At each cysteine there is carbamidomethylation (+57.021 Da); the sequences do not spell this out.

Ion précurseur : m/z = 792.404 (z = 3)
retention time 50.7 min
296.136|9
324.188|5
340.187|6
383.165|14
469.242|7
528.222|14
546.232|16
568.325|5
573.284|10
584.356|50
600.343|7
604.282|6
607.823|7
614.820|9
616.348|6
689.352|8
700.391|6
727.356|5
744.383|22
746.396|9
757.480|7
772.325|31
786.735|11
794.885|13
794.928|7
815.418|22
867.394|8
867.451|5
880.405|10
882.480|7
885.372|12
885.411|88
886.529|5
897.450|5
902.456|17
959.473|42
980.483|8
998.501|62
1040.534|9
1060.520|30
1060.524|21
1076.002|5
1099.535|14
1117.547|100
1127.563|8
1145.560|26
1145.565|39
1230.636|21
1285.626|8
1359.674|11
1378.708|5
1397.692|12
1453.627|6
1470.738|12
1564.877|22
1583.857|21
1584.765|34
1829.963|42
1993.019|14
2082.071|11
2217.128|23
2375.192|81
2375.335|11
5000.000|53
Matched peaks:
- 584.356: y5
- 744.383: y6 +C
- 815.418: y7 +A
- 902.456: y8 +S
- 959.473: y9 +G
- 1060.520: y10 +T
- 1117.547: y11 +G
- 1230.636: y12 +L
- 689.352: y13++ +F
- 1829.963: y17
- 1993.019: y18 +Y
- 1040.534: y19++ +S
- 2217.128: y20 +H
- 296.136: b3 +TGH
- 383.165: b4 +S
- 546.232: b5 +Y
- 772.325: b7 +PE
- 885.411: b8 +I
- 998.501: b9 +I
- 1145.565: b10 +F
- 573.284: b10++
- 727.356: y6-NH3
- 1099.535: y11-H2O
- 1359.674: y13-H2O
- 528.222: b5-H2O
- 867.394: b8-H2O
- 980.483: b9-H2O
- 1127.563: b10-H2O
- 786.735: p-NH3+++
- 2375.192: p
- 340.187: int PEI
- 600.343: int PEIIF
Candidate: TGHSYPEIIFLGTGSACPSKPR [0.99]
Modifications: only the fixed ones; Chemical formula: C105H163N29O32S; Theoretical neutral mass: 2374.1740 Da; Explained intensity: 69%; Backbone bonds with an ion: 15 of 21; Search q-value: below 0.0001; Residues the ladder does not order: T1-G2, P6-E7, P18-R22

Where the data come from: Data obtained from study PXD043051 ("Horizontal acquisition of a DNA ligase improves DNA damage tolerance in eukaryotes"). organism=Adineta vaga. Soluble protein extraction by Dounce lysis, dialysis, FASP tryptic digestion, nanoUHPLC (C18 25 cm) on timsTOF Pro (Bruker) nanoLC-MS/MS. Sample details: material: whole animal soluble protein extract. The peptides come from proteins digested with trypsin. Mass spectrometer: timsTOF Pro.